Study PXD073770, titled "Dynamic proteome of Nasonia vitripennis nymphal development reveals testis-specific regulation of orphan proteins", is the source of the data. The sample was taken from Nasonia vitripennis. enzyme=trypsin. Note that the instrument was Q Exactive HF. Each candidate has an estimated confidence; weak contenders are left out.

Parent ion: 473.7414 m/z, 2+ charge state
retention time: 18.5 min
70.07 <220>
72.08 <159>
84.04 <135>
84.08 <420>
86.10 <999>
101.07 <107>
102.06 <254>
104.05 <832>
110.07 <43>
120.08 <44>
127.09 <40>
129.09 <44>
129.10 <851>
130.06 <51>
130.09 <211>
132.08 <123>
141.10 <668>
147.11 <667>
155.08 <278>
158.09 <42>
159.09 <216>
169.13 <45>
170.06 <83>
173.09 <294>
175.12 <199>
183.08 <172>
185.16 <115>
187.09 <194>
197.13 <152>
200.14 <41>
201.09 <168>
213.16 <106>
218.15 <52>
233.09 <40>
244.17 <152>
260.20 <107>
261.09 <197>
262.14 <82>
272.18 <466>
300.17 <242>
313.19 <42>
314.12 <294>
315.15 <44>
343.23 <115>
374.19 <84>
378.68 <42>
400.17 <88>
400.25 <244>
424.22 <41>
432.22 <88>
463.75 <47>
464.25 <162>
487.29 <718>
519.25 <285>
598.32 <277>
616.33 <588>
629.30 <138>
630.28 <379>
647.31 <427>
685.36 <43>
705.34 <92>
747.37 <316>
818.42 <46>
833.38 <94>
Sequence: LWQSNGNK
Estimated probability: 0.99
Competing matches: nothing close
Precursor error: +1.5 ppm
Matched intensity: 41%
Neutral mass: 945.468 Da
Stretches of unproven order: G6-N7
Annotated peaks:
70.07 <220> = ?
72.08 <159> = ?
84.04 <135> = Imm-Q-NH3
84.08 <420> = Imm-K-NH3
86.10 <999> = Imm-L/I
101.07 <107> = Imm-Q
102.06 <254> = ?
104.05 <832> = ?
110.07 <43> = ?
120.08 <44> = ?
127.09 <40> = ?
129.09 <44> = ?
129.10 <851> = y1-H2O
130.06 <51> = ?
130.09 <211> = y1-NH3
132.08 <123> = ?
141.10 <668> = ?
147.11 <667> = y1
155.08 <278> = ?
158.09 <42> = ?
159.09 <216> = Imm-W
169.13 <45> = ?
170.06 <83> = ?
173.09 <294> = ?
175.12 <199> = ?
183.08 <172> = ?
185.16 <115> = ?
187.09 <194> = ?
197.13 <152> = ?
200.14 <41> = ?
201.09 <168> = ?
213.16 <106> = ?
218.15 <52> = ?
233.09 <40> = ?
244.17 <152> = ?
260.20 <107> = ?
261.09 <197> = ?
262.14 <82> = ?
272.18 <466> = a2
300.17 <242> = b2
313.19 <42> = ?
314.12 <294> = ?
315.15 <44> = ?
343.23 <115> = ?
374.19 <84> = ?
378.68 <42> = ?
400.17 <88> = ?
400.25 <244> = ?
424.22 <41> = ?
432.22 <88> = y4
463.75 <47> = ?
464.25 <162> = ?
487.29 <718> = ?
519.25 <285> = y5
598.32 <277> = ?
616.33 <588> = ?
629.30 <138> = b5
630.28 <379> = y6-NH3
647.31 <427> = y6
685.36 <43> = ?
705.34 <92> = ?
747.37 <316> = ?
818.42 <46> = ?
833.38 <94> = y7